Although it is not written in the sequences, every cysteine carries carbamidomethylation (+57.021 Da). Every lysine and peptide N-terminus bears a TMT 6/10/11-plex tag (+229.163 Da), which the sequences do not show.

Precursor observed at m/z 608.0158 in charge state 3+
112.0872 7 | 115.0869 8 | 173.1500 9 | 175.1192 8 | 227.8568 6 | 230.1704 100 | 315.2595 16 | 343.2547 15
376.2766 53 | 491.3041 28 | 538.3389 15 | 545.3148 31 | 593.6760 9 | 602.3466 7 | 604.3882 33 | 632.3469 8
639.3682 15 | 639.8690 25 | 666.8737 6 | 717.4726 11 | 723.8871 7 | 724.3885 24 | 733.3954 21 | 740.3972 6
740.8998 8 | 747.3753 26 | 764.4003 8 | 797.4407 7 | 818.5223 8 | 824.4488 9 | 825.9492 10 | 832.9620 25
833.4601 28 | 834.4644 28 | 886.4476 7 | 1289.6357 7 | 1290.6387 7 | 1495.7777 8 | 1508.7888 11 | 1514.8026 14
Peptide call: ISDSDRTTILDK (99%)
Modifications: only the fixed ones
Chemical formula: C72[13C]8H138N18[15N]2O27
Precursor error: +0.3 ppm
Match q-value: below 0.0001
Protein match: Heat shock 70 kDa protein cognate 4 (Hsc70-4, P11147)
Organism: Drosophila melanogaster
Order not fixed by the main ion series: S2-D3, R6-T7
Fragment annotation:
* 376.2766 = y1
* 491.3041 = y2
* 604.3882 = y3
* 717.4726 = y4
* 818.5223 = y5
* 538.3389 = y7^2+
* 639.3682 = y9^2+
* 740.3972 = y11^2+
* 343.2547 = b1
* 545.3148 = b3
* 632.3469 = b4
* 747.3753 = b5
* 723.8871 = b11^2+
* 886.4476 = b6-NH3
* 315.2595 = a1
* 602.3466 = precursor-NH3^3+
* 112.0872 = R-NH3 immonium
* 230.1704 = cleaved tag
* 740.8998 = y11^2+ isotope

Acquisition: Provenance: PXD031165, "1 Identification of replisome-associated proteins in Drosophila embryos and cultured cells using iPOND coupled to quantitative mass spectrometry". Sample source (organism): Drosophila melanogaster. The sample: extract: iPOND streptavidin pull-down of EdU-labelled nascent chromatin; multiplexed conditions: EdU pulse and thymidine chase replicates. Protease used: trypsin. Fragmentation | HCD.